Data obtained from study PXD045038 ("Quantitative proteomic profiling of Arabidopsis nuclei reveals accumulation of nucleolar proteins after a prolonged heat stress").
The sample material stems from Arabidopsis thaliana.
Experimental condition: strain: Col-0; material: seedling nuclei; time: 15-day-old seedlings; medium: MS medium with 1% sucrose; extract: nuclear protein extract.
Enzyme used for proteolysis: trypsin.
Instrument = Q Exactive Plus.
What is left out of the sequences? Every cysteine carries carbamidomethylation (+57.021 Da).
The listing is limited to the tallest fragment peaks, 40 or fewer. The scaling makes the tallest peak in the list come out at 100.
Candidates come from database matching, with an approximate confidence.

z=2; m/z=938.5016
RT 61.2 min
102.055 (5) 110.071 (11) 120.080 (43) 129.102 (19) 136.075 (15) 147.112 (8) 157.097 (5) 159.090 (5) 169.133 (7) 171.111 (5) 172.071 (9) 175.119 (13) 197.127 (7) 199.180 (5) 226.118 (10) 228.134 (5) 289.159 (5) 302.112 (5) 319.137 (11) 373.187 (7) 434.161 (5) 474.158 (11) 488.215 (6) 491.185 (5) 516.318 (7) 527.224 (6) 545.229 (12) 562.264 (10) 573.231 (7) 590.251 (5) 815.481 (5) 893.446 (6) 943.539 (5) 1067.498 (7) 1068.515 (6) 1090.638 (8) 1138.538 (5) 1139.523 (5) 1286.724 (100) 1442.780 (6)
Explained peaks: 175.12: y1 +R; 815.48: y7; 943.54: y8 +Q; 1090.64: y9 +F; 1286.72: y11 +PV; 172.07: b2 +NG; 319.14: b3 +F; 434.16: b4 +D; 491.19: b5 +G; 590.25: b6 +V; 302.11: b3-17; 474.16: b5-17; 573.23: b6-17; 129.10: internal GV-28; 157.10: internal GV; 169.13: internal VP-28; 197.13: internal VP; 102.06: E immonium; 120.08: F immonium
Matches: {"NGFDGVPVFQSELLVVR": "almost certain, 99%"}
Modified residues: none
Formula: C86H134N22O25
Share of listed intensity explained: 65%
Cleavages seen: 9 of 16
Protein match: Protein TIC 22, chloroplastic (TIC22, Q9SZB2)
Position in protein: 176-192
Species: Arabidopsis thaliana
Precursor neutral mass: 1874.989 Da
Order taken from the database: N1-G2, P7-V8, S11-V16